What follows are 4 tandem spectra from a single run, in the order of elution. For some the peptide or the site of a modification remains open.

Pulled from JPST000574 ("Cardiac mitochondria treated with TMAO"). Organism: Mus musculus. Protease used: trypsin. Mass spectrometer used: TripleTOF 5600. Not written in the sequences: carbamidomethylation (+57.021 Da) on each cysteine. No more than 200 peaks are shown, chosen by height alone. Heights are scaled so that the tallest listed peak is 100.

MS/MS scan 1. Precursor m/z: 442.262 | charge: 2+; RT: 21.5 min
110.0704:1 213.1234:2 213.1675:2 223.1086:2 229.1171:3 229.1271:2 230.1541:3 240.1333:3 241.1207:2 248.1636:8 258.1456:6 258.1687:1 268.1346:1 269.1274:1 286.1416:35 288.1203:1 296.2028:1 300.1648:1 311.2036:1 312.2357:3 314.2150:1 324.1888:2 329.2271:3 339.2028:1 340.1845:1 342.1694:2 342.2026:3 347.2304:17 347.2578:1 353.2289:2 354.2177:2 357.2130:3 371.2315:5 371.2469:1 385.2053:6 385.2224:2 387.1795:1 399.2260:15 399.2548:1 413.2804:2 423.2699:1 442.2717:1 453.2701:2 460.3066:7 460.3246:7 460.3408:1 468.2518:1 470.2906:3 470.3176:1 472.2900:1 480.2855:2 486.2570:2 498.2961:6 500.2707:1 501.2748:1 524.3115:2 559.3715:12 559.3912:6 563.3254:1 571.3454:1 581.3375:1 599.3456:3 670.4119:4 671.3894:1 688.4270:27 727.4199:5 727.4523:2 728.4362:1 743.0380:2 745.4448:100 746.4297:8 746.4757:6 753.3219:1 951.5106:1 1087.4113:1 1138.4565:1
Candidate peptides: none found
Precursor neutral mass: 882.509 Da

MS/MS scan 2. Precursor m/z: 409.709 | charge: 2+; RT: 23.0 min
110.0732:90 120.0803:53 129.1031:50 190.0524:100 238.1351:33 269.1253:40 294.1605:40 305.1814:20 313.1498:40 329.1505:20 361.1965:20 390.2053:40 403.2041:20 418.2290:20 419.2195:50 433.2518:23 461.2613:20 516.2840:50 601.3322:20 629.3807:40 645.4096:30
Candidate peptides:
1) (ac)-M(ox)LPNTGK 80%
Precursor neutral mass: 817.403 Da
Explained peaks: 129.1031: y1-H2O; 190.0524: b1; 305.1814: y3; 313.1498: PNT internal; 419.2195: y4; 516.2840: y5

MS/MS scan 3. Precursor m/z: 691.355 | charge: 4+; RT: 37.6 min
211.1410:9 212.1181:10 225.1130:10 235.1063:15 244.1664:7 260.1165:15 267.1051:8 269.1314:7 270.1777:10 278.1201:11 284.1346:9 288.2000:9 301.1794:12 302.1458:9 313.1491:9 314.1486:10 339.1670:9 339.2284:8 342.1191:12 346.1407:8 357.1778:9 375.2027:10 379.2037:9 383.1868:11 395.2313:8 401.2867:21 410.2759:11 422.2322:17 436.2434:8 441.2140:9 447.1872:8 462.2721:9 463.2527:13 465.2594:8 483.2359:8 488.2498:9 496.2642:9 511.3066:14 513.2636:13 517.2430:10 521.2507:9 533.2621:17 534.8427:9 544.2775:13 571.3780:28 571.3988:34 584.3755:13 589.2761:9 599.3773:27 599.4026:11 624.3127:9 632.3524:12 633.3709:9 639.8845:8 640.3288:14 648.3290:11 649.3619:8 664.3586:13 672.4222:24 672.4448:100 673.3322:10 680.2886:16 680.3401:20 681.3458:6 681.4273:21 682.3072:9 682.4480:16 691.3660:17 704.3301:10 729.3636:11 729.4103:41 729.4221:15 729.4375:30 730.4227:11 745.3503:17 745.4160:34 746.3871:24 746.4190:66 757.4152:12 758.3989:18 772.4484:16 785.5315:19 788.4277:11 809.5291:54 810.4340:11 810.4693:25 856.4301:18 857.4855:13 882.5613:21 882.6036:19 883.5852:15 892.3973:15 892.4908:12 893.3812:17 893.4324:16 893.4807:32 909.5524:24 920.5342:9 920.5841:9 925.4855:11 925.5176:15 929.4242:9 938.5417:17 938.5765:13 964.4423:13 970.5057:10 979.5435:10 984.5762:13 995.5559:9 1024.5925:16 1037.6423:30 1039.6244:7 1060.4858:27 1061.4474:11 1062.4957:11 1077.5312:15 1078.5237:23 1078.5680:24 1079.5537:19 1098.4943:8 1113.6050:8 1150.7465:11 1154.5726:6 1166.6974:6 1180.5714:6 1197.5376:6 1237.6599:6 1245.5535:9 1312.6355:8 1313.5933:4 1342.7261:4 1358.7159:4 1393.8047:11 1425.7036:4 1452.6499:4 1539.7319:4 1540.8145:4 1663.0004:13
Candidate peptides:
1) GM(ox)HPNKEEHESFVDINPLTGIILR 90%
Bond coverage: 7 of 23
Precursor neutral mass: 2761.391 Da
Explained peaks: 288.2000: y2; 342.1191: b3; 401.2867: y3; 571.3988: y5; 672.4448: y6; 785.5315: y7; 882.5613: y8

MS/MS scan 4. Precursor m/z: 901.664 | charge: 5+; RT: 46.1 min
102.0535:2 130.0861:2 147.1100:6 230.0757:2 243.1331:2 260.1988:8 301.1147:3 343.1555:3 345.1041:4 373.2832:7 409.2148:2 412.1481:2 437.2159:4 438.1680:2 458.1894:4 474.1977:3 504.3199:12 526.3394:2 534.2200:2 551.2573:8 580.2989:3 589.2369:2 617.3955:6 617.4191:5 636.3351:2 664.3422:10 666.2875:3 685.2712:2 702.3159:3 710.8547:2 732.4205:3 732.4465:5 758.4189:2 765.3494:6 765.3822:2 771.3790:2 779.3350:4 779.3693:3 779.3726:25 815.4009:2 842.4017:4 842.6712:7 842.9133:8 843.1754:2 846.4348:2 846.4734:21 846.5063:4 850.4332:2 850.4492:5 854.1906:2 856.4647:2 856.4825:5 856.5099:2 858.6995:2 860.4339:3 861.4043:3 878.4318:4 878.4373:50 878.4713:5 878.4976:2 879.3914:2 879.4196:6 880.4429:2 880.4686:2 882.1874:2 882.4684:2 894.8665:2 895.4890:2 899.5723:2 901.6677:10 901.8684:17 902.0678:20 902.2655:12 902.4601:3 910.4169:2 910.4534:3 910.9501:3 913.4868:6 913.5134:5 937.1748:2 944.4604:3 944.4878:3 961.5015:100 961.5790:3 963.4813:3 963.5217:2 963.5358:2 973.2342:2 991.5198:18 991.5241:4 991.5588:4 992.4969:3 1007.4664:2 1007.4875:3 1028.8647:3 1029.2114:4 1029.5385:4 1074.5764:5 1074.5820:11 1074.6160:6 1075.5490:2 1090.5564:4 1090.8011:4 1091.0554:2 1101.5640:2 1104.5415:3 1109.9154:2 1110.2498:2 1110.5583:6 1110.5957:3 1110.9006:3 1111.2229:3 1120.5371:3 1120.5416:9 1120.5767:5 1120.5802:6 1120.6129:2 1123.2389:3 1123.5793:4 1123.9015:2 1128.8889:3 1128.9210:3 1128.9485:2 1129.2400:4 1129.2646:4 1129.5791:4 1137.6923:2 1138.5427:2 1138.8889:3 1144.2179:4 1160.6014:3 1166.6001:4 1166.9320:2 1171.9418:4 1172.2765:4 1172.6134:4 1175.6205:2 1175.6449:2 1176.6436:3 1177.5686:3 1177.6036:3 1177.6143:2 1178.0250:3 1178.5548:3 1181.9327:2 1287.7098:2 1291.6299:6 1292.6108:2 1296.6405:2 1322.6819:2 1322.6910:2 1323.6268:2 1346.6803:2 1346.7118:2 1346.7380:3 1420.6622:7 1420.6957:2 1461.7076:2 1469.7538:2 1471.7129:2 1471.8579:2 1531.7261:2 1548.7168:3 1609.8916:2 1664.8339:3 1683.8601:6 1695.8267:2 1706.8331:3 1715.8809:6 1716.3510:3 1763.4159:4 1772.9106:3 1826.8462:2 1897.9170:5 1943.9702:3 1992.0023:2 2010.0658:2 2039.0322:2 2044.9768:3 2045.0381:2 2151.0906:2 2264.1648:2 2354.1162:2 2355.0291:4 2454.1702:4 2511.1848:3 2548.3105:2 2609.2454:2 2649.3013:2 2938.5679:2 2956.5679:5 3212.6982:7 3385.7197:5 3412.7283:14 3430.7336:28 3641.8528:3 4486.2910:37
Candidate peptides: no reliable match
Precursor neutral mass: 4503.284 Da